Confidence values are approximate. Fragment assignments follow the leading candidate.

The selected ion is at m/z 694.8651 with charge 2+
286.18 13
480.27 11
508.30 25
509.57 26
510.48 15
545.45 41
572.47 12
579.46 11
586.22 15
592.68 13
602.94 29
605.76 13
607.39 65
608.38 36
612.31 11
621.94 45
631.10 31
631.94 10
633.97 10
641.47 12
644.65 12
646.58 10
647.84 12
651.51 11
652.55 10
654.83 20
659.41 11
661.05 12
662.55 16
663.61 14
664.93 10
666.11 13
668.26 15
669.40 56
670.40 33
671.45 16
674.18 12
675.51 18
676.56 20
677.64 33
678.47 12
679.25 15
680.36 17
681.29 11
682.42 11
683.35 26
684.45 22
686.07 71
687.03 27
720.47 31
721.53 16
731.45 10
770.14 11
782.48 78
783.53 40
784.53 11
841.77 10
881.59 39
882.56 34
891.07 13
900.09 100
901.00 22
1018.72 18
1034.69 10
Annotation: 612.31 -> y5, 669.40 -> y6, 782.48 -> y7, 881.59 -> y8, 1018.72 -> y9, 545.45 -> y10²⁺, 602.94 -> y11²⁺, 659.41 -> y12²⁺, 508.30 -> b5, 607.39 -> b6, 720.47 -> b7, 1034.69 -> b10, 621.94 -> b12²⁺, 480.27 -> a5, 686.07 -> precursor-H2O²⁺, 721.53 -> b7+i, 783.53 -> y7+i
Candidate sequences: {"ALDAHVIGQEHAK": "firm, 99%"}
Chemical formula: C60H97N19O19
Precursor mass error: -3.7 ppm
Bonds covered: 10 of 12
Protein: Uncharacterized protein (CHLRE_16g663350v5, A0A2K3CTN7)
Location: 107-119
Neutral mass: 1387.716 Da

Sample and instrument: organism=Chlamydomonas reinhardtii. The sample: run type: fraction series; strain: UTEX 2337 (cell wall-less); material: whole cells; extract: nuclear extract (CelLytic PN kit); method: size exclusion fractionation (BioSep-SEC-s4000), Orbitrap Fusion; fraction: 34. The proteins were cleaved with trypsin. Low-resolution MS/MS; allow 0.5 m/z on fragment masses.